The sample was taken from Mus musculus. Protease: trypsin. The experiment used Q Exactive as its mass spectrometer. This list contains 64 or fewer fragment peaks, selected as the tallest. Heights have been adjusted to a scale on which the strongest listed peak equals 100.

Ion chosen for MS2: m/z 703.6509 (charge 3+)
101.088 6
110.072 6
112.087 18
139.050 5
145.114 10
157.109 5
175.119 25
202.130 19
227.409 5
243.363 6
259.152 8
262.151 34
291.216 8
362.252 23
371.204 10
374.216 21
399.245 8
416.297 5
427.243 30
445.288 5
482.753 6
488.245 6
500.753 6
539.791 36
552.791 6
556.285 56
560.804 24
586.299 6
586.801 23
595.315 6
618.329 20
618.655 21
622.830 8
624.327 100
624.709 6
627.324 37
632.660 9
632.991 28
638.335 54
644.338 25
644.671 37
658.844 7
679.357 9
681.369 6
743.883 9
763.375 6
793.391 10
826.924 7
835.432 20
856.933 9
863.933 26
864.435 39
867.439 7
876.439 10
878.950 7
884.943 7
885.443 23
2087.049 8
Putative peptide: (itraq4)-GGPAEAPS(ph)PRGS(ph)PRPESR (0.99)
Theoretical neutral mass: 2107.9323 Da
Precursor error: -0.7 ppm
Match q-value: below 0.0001
Organism: Mus musculus
Observed mass: 2107.931 Da
Stretches of unproven order: P3-A4, P7-S12, P13-R14, P15-E16
Ion assignments:
175.119: y(1) +R
262.151: y(2) +S
488.245: y(4) +PE
371.204: y(6)^2+ +PR
202.130: b(1) +(itraq4)-G
259.152: b(2) +G
427.243: b(4) +PA
556.285: b(5) +E
627.324: b(6) +A
157.109: y(1)-18
867.439: y(8)-98
560.804: y(10)-98^2+
793.391: b(8)-98
399.245: a(4)
112.087: R-17 immonium